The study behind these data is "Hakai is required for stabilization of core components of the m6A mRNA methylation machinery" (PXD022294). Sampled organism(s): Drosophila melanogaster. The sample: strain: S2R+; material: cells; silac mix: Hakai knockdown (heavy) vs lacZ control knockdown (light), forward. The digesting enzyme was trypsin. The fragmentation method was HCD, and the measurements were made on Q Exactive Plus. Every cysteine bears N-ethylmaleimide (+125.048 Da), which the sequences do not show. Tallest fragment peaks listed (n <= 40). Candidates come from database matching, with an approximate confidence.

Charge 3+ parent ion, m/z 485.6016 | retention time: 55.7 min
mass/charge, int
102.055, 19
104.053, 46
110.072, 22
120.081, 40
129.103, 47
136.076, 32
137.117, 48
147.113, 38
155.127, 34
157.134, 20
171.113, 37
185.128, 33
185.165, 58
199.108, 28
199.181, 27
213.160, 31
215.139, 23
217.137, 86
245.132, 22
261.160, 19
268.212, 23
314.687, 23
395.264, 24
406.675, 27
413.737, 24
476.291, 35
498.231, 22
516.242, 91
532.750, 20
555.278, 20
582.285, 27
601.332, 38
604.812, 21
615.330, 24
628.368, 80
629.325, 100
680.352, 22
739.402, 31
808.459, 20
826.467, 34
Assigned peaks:
m/z 147.11: y1
m/z 628.37: y6
m/z 314.69: y6²⁺
m/z 826.47: y8
m/z 413.74: y8²⁺
m/z 516.24: b4
m/z 629.33: b5
m/z 129.10: y1-H2O
m/z 808.46: y8-H2O
m/z 498.23: b4-H2O
m/z 601.33: a5
m/z 102.06: imm E
First choice: REETIPTPVEGVK
Confidence in the match: strong, 90%
Chemical formula: C63H107N17O22; Monoisotopic mass: 1453.7777 Da; Taxon: Drosophila melanogaster; Residues the ladder does not order: R1-T4, P6-T7, P8-V12